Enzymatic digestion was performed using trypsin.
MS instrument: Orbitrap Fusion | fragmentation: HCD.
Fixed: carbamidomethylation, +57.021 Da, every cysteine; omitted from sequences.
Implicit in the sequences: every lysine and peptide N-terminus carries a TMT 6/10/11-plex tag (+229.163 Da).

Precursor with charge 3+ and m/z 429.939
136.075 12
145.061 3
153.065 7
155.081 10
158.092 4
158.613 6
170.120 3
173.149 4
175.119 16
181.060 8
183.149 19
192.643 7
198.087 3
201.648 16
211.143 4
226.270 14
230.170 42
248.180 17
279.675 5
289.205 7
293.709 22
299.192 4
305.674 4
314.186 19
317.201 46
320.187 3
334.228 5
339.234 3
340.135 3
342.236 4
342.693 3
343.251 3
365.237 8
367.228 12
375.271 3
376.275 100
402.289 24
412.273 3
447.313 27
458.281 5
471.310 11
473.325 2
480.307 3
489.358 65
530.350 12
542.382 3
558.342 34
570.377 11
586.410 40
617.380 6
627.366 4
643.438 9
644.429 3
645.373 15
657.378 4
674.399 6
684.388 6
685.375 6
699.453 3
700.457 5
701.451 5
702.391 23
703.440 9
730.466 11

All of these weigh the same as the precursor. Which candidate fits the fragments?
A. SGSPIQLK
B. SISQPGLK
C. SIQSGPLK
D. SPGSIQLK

SIQSGPLK, candidate C. For the b and y ions, the match counts are 3 for A, 5 for B, 10 for C and 3 for D.

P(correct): 99%
Ions assigned:
mz,ion
145.061,int(SG)
155.081,int(GP)
183.149,int(PL-CO)
211.143,int(PL)
230.170,intact tag
289.205,a1
293.709,y3(2+)
317.201,b1
376.275,y1
402.289,a2
412.273,b2-H2O
489.358,y2
530.350,a3
558.342,b3
586.410,y3
617.380,a4
627.366,b4-H2O
643.438,y4
645.373,b4
674.399,a5
684.388,b5-H2O
685.375,b5-NH3
702.391,b5
730.466,y5